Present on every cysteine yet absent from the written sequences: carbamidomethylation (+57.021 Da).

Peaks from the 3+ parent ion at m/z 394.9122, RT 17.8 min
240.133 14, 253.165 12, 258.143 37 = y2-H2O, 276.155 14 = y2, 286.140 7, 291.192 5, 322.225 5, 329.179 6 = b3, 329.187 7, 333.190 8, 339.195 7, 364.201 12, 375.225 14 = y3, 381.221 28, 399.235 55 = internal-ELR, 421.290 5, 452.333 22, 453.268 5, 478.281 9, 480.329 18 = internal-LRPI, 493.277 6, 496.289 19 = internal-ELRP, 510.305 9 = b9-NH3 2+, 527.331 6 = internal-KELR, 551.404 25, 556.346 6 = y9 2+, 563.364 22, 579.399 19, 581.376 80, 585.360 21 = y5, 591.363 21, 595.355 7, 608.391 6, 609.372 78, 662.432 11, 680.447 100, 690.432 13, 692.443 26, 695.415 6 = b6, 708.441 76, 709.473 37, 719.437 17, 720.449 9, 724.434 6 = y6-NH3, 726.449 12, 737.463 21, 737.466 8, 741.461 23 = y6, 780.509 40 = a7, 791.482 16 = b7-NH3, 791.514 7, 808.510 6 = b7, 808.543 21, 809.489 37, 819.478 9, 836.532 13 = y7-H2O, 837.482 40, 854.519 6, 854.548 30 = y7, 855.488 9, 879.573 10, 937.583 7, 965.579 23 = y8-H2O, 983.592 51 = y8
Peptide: AKELRPIVEK - 0.99
Formula: C53H95N15O15; Theoretical neutral mass: 1181.7132 Da; Precursor error: +1.3 ppm; Bonds covered: 8 of 9; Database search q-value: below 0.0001

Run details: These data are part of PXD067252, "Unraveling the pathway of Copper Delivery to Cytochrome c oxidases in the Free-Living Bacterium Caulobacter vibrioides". The sample is from Caulobacter vibrioides NA1000. Sample conditions: strain: NA1000; material: whole cells. The proteins underwent trypsin digestion. The mass spectrometer used for acquisition was timsTOF Pro.